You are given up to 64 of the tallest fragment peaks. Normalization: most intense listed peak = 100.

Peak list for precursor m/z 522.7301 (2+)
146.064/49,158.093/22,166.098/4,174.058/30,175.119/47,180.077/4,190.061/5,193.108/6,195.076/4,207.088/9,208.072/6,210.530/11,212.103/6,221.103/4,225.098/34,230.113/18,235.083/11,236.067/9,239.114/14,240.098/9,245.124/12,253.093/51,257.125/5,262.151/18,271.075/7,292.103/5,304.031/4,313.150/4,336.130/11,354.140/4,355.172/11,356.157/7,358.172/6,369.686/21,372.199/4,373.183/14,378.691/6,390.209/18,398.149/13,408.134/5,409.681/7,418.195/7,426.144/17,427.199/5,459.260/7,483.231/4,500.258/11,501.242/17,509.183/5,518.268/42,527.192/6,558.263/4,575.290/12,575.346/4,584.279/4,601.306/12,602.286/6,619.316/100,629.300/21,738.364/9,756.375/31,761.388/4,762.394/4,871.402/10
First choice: (ac)-MDHTQQSR (secure, 99%)
Modifications: acetylation on the N-terminus
Molecular formula: C40H65N15O16S
Intensity explained: 79%
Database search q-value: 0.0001
Protein: Solute carrier organic anion transporter family member 1B2 (Slco1b2, Q9QZX8)
Location: 1-8
Organism: Rattus norvegicus
Measured neutral mass: 1043.446 Da
Marked peaks: 619.316 is y5, 253.093 is int. DH, 146.064 is a1, 175.119 is y1, 518.268 is y4, 225.098 is int. DH-CO, 756.375 is y6, 174.058 is b1, 158.093 is y1-NH3, 369.686 is y6-H2O++, 230.113 is int. TQ, 262.151 is y2, 390.209 is y3, 426.144 is b3, 501.242 is y4-NH3, 373.183 is y3-NH3, 239.114 is int. HT, 398.149 is a3, 245.124 is y2-NH3, 601.306 is y5-H2O, 500.258 is y4-H2O, 336.130 is int. DHT-H2O, 871.402 is y7, 738.364 is y6-H2O, 271.075 is b2-H2O, 212.103 is int. TQ-H2O, 527.192 is b4, 358.172 is int. TQQ, 378.691 is y6++, 602.286 is y5-NH3, 427.199 is y7-H2O++, 257.125 is int. QQ, 509.183 is b4-H2O, 408.134 is b3-H2O, 221.103 is int. HT-H2O, 354.140 is int. DHT, 372.199 is y3-H2O

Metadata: Organism(s): Rattus norvegicus. Male Wistar rats were fed the direct thyroid toxicant propylthiouracil or the indirect toxicant phenytoin at two doses for 2 or 4 weeks, or 4 weeks plus 2 weeks recovery, with vehicle-diet controls, to study thyroid toxicity by multi-omics. Liver and thyroid proteomes were measured in TMTpro 16-plex mixes, each combining treatment groups, controls and a pooled reference. The runs here are the two fractions of one liver TMT mix. Sample conditions: strain: Wistar (RjHan:WI), male; material: liver; fraction: 2. Protein digestion was performed with trypsin. These are HCD spectra acquired on Q Exactive HF.